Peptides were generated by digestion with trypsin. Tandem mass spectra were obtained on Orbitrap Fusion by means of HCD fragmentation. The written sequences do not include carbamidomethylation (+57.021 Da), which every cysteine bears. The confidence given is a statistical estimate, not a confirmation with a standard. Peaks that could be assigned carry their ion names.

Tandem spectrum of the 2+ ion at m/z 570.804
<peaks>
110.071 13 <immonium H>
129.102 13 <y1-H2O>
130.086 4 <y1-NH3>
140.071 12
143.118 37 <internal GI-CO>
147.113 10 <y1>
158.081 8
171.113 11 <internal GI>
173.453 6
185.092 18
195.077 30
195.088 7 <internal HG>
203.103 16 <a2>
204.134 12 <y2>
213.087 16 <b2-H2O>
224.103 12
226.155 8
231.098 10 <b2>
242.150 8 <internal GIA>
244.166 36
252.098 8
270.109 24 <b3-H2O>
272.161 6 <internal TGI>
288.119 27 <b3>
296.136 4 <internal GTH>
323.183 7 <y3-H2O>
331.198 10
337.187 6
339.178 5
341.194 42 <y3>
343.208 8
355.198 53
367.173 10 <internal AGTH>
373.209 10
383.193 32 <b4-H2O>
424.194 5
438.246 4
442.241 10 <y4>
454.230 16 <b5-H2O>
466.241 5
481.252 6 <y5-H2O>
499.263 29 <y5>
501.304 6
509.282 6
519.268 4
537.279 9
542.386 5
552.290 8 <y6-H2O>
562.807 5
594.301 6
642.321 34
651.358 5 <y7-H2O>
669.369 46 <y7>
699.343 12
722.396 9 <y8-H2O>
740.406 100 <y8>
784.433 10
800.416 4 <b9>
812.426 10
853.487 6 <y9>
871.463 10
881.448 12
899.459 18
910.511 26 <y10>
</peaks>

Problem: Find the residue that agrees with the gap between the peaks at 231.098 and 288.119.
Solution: The gap amounts to 57.021; the matching residue is glycine (G) at residue mass 57.021.

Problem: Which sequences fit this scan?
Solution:
- ETGIAVAGTHGK (very strong, 99%)

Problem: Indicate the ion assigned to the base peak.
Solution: The peak at m/z 740.406 is y8: the last 8 residues (AVAGTHGK), charge 1+.